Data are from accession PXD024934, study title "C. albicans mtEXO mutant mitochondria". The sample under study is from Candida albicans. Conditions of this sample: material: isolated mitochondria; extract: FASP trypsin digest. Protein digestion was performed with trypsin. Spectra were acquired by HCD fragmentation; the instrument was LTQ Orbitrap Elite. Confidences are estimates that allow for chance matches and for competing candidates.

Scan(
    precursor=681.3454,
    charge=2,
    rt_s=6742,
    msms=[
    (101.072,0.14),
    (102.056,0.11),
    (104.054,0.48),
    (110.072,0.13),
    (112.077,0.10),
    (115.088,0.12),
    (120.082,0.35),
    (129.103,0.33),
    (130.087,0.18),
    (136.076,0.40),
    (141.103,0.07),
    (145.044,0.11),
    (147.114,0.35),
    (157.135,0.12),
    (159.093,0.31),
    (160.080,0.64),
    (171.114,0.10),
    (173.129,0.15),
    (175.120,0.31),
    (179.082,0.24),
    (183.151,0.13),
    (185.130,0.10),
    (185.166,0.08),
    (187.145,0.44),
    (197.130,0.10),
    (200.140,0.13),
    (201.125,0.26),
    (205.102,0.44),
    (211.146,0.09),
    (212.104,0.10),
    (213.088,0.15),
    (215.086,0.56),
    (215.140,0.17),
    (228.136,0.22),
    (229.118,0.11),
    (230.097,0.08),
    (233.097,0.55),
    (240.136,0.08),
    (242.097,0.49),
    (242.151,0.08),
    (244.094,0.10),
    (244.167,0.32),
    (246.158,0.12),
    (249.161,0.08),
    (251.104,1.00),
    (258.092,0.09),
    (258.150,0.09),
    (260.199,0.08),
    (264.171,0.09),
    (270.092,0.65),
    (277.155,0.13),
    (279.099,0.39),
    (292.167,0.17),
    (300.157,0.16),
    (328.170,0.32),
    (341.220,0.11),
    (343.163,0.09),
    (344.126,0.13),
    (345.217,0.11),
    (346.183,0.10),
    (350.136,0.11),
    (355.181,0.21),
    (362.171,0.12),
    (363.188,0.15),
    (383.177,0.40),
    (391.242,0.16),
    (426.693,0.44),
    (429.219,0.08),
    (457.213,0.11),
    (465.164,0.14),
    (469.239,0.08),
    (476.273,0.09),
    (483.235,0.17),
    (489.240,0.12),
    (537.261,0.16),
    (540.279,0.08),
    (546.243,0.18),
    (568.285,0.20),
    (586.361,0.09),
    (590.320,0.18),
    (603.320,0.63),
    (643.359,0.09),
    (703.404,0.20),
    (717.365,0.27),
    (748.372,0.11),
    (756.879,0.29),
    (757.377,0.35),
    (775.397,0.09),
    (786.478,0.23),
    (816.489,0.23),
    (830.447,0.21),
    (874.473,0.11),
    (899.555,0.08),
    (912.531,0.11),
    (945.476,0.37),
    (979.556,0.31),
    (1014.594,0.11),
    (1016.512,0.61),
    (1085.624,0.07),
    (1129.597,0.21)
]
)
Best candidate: MTIADINPDMLK
Probability: 0.99
Modified residues: none; Elemental formula: C58H100N14O19S2; Precursor mass error: +2.3 ppm; Explained intensity: 30%; Bonds covered: 9 of 11; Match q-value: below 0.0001; Residues the ladder does not order: M1-T2, P8-D9
Annotated peaks: imm M 104.05; y1-18 129.10; y1-17 130.09; y1 147.11; a2 205.10; b2-18 215.09; b2 233.10; y2 260.20; IAD internal 300.16; b3-18 328.17; DIN internal 343.16; b3 346.18; y3 391.24; PDML internal 457.21; y4-17 489.24; y5 603.32; y6 717.37; y7 830.45; y8 945.48; y9 1016.51; y10 1129.60